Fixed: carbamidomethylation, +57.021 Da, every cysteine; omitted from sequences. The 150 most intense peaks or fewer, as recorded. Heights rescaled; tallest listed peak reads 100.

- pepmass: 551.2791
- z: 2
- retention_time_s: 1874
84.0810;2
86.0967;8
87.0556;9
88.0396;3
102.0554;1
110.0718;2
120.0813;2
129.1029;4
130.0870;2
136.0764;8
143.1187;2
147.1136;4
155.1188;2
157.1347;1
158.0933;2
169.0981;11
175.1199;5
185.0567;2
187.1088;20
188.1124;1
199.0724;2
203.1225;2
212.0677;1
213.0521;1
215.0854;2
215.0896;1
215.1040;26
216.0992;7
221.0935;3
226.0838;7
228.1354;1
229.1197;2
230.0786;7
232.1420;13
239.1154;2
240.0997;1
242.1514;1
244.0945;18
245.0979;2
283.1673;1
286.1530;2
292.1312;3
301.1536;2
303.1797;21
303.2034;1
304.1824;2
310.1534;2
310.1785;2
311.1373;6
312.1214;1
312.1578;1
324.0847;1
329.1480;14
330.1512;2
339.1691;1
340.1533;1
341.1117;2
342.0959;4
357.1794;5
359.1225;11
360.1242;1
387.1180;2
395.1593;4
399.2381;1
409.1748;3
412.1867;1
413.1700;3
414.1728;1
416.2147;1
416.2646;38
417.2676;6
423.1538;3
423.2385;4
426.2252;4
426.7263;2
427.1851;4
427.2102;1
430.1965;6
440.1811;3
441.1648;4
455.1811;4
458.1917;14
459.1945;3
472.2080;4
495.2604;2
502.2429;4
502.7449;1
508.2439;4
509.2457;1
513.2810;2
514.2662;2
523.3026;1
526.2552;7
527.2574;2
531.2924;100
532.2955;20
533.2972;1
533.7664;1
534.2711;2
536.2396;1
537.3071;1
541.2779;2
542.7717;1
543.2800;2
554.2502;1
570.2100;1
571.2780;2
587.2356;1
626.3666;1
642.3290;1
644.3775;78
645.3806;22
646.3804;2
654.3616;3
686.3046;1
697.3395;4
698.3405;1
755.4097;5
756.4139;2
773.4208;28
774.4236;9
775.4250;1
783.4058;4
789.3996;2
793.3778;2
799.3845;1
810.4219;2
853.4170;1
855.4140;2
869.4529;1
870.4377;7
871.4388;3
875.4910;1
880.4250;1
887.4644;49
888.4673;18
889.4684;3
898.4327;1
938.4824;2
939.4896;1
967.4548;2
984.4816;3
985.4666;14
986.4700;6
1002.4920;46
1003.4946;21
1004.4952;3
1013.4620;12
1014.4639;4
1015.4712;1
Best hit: VDNEIDLAGR
Confidence: 99%
Alternative assignments: none
Elemental formula: C45H76N14O18 | Cleavages seen: 9 of 9 | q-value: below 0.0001 | Source protein: Phosphoribosylaminoimidazole-succinocarboxamide synthase (purC, A0A2M8TSY7) | Taxon: Prevotella intermedia | Neutral mass: 1100.544 Da
Ion assignments: y5 (531.2924), y6 (644.3775), y8 (887.4644), y9 (1002.4920), y4 (416.2646), y7 (773.4208), b2 (215.1040), y6+i (645.3806), y3 (303.1797), y9+i (1003.4946), y5+i (532.2955), a2 (187.1088), y8+i (888.4673), internal NE (244.0945), b4 (458.1917), b3 (329.1480), y9-NH3 (985.4666), y2 (232.1420), internal DNE (359.1225), y7+i (774.4236), immonium N (87.0556), immonium L/I (86.0967), internal DN (230.0786), internal NE-CO (216.0992), internal NE-H2O (226.0838), a4 (430.1965), y9-NH3+i (986.4700), y4+i (417.2676), b3-H2O (311.1373), y1 (175.1199), y7-H2O (755.4097), internal NEI (357.1794), b4-NH3 (441.1648), internal DNEI (472.2080), b4-H2O (440.1811), b4+i (459.1945), immonium D (88.0396), y9+2i (1004.4952), y9-H2O (984.4816), y8+2i (889.4684), y3-NH3 (286.1530), y5-NH3 (514.2662), y6+2i (646.3804), y3+i (304.1824), internal DNE-H2O (341.1117), a5 (543.2800), y7-H2O+i (756.4139), y5-H2O (513.2810), internal NE+i (245.0979), y1-NH3 (158.0933), internal ID (229.1197), b5 (571.2780), b3+i (330.1512), a3 (301.1536), y5+2i (533.2972), b6 (686.3046), precursor-NH3^2 (542.7717), y8-H2O (869.4529), a2+i (188.1124), b7 (799.3845), b3-NH3 (312.1214), y6-H2O (626.3666), immonium E (102.0554), b5-NH3 (554.2502), y4-NH3 (399.2381), y7+2i (775.4250), internal DNE+i (360.1242), internal LAG (242.1514), internal NEI-H2O (339.1691)

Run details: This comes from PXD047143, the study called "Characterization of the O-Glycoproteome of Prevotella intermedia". The sample under study is from Prevotella intermedia ATCC 25611 = DSM 20706. Recorded for this sample: strain: ATCC 25611. Proteins were subjected to digestion with trypsin. Run on Orbitrap Fusion Lumos.